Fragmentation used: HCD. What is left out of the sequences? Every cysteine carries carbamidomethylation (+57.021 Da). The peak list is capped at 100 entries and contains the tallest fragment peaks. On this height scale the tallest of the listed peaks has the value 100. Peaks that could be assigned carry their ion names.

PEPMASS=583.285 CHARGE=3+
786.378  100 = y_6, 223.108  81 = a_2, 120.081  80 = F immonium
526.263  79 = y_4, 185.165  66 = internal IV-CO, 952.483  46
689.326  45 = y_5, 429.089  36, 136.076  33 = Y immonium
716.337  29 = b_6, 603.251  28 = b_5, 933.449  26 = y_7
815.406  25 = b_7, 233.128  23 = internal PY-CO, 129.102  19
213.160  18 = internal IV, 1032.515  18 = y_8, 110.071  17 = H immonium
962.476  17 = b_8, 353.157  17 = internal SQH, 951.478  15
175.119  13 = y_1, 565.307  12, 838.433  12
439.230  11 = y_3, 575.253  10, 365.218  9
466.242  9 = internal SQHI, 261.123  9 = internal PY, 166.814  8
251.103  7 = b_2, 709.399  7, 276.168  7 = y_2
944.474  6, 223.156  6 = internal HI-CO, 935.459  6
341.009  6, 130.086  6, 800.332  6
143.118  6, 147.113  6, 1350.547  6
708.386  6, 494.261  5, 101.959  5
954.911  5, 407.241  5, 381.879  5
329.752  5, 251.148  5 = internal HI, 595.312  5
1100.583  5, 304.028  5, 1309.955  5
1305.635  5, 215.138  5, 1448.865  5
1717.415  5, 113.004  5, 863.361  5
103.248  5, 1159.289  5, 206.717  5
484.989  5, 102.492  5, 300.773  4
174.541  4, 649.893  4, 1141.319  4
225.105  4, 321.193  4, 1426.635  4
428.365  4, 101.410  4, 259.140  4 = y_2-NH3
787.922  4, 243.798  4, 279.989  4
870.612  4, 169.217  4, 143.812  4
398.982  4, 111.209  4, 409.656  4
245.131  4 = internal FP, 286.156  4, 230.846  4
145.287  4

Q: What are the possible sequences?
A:
1. SYSQHIVFPYSYTR (0.99)

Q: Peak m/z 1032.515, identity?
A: The signal at m/z 1032.515 is annotated y_8: the last 8 residues (VFPYSYTR), charge 1+.

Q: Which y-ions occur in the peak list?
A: y1, y2, y3, y4, y5, y6, y7 and y8.

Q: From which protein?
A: Carboxypeptidase B2 (CPB2, Q96IY4), residues 311 to 324.